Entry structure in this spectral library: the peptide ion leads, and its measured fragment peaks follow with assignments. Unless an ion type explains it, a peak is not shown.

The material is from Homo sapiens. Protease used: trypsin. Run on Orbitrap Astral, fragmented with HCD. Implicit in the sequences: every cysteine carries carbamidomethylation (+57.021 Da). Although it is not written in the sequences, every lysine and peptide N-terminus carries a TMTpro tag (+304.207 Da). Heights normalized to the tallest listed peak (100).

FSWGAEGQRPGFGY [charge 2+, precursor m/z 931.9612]
(120.080 15) <imm. F>
(155.082 22) <int. PG>
(302.150 17) <int. PGF>
(305.214 38) <intact tag>
(359.171 13) <int. PGFG>
(424.288 47) <a1>
(452.283 65) <b1>
(539.315 38) <b2>
(540.244 79) <y5>
(662.342 19) <b9++>
(679.316 27) <y6-NH3>
(696.345 15) <y6>
(697.400 17) <a3>
(725.393 15) <b3>
(782.414 17) <b4>
(853.452 25) <b5>
(881.423 100) <y8>
(992.460 21) <y9-H2O>
(1010.466 53) <y9>
(1081.509 14) <y10>
(1138.525 37) <y11>
(1324.606 27) <y12>
(1411.644 47) <y13>
Reliability: confident, 99%

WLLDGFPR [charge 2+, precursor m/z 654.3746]
(120.080 25) <imm. F>
(159.092 6) <imm. W>
(175.121 6) <y1>
(255.145 26) <y2-NH3>
(272.170 15) <y2>
(476.261 100) <y4>
(491.292 15) <b1>
(604.381 5) <b2>
(832.485 8) <b4>
Reliability: confident, 98%

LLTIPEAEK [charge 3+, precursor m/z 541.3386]
(199.107 66) <int. PE-CO>
(227.102 76) <int. PE>
(298.139 28) <int. PEA>
(305.213 21) <intact tag>
(390.304 21) <a1>
(418.296 46) <b1>
(427.180 9) <int. PEAE>
(439.250 57) <y5++>
(451.320 65) <y1>
(531.383 36) <b2>
(562.349 9) <y2-H2O>
(580.360 59) <y2>
(614.419 47) <b3-H2O>
(632.428 100) <b3>
(651.398 87) <y3>
(717.519 12) <a4>
(727.507 38) <b4-H2O>
(745.516 40) <b4>
(780.439 27) <y4>
(877.492 34) <y5>
Reliability: confident, 99%